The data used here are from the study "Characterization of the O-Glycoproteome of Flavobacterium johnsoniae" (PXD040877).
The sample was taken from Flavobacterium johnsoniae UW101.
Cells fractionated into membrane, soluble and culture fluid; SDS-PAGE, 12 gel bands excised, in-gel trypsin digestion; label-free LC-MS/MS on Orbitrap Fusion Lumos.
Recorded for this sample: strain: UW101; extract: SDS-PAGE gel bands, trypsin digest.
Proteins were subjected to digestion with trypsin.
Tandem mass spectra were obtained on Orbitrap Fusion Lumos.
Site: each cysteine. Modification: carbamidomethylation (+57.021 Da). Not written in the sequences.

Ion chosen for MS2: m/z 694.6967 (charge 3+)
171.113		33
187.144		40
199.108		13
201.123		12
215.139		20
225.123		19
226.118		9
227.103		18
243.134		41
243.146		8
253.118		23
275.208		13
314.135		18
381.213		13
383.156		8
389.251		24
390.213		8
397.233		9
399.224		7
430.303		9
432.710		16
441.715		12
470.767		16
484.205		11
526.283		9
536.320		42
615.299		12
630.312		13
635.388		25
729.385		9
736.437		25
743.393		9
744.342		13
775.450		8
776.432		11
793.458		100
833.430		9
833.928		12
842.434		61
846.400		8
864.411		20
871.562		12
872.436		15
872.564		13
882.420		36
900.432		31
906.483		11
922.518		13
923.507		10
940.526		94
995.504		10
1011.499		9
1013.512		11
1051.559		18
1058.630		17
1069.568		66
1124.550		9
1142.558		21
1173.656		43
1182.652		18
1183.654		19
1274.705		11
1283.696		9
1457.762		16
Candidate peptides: {"(+42.01)-DLKPESSTLEFGTVFNKK": 0.75, "another sequence or form": 0.25}
Matched peaks: y2 +KK 275.21, y3 +N 389.25, y4 +F 536.32, y5 +V 635.39, y6 +T 736.44, y7 +G 793.46, y7^2 397.23, y8 +F 940.53, y8^2 470.77, y9 +E 1069.57, y10 +L 1182.65, y11 +T 1283.70, y13 +SS 1457.76, y13^2 729.39, y15^2 +PE 842.43, y16^2 +K 906.48, b3 +(+42.01)-DLK 399.22, b8 900.43, b9 +L 1013.51, b10 +E 1142.56, y7-H2O 775.45, y7-NH3 776.43, y8-H2O 922.52, y8-NH3 923.51, y9-H2O 1051.56, y9-H2O^2 526.28, y15-H2O^2 833.43, y15-NH3^2 833.93, b2-H2O 253.12, b3-H2O 381.21, b8-H2O 882.42, b8-H2O^2 441.72, b9-H2O 995.50, b10-H2O 1124.55, a2 243.13, a8 872.44, int(TL-CO) 187.14, int(PE-CO) 199.11, int(TV) 201.12, int(TL) 215.14, int(PE) 227.10, int(NK) 243.15, int(PES) 314.14, int(FNK) 390.21, int(PESSTL) 615.30, y10+i 1183.65